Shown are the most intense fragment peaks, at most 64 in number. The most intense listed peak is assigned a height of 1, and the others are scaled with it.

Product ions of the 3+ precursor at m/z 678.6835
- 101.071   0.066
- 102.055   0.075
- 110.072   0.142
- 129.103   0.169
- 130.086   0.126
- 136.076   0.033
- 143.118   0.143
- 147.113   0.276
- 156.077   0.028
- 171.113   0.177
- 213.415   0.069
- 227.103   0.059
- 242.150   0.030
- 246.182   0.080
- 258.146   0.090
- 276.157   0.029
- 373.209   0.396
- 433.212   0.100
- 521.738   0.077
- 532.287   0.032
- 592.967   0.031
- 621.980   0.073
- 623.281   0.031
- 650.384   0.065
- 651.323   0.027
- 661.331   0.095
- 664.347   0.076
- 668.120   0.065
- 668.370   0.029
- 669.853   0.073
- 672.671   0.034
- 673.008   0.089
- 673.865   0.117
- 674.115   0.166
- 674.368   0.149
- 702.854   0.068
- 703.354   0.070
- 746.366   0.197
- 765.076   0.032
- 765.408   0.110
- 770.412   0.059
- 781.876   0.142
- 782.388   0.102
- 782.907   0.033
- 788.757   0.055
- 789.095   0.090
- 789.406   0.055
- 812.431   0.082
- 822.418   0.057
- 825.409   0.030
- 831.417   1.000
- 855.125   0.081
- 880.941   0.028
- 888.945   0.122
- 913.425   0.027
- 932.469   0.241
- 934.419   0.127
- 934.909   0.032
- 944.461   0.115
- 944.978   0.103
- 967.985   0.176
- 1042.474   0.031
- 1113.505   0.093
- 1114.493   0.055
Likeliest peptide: VASPSGLRDSTVRYGDPEK (good, 90%)
PTMs: none; Molecular formula: C86H140N26O31; Monoisotopic mass: 2033.0178 Da; Precursor mass error: +5.3 ppm; Explained intensity: 54%; Cleavages seen: 6 of 18; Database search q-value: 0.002; Species: Mus musculus; Order not fixed by the main ion series: P4-D16
Peak annotations: 102.06 -> imm. E, 129.10 -> y1-H2O, 130.09 -> y1-NH3, 136.08 -> imm. Y, 143.12 -> a2, 147.11 -> y1, 171.11 -> b2, 227.10 -> internal PE, 258.15 -> b3, 276.16 -> y2, 373.21 -> y3, 592.97 -> y16+++, 621.98 -> y17+++, 672.67 -> prec-H2O+++, 673.01 -> prec-NH3+++, 702.85 -> y12-H2O++, 703.35 -> y12-H2O++ M+1, 822.42 -> b16-H2O++, 831.42 -> b16++, 888.95 -> y16++, 932.47 -> y17++, 944.46 -> b18++, 967.99 -> y18++

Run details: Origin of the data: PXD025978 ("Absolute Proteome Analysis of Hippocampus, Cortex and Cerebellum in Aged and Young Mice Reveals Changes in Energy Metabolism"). The sample derives from Mus musculus. The peptides result from digestion with trypsin. Instrument and fragmentation method: Q Exactive HF, HCD.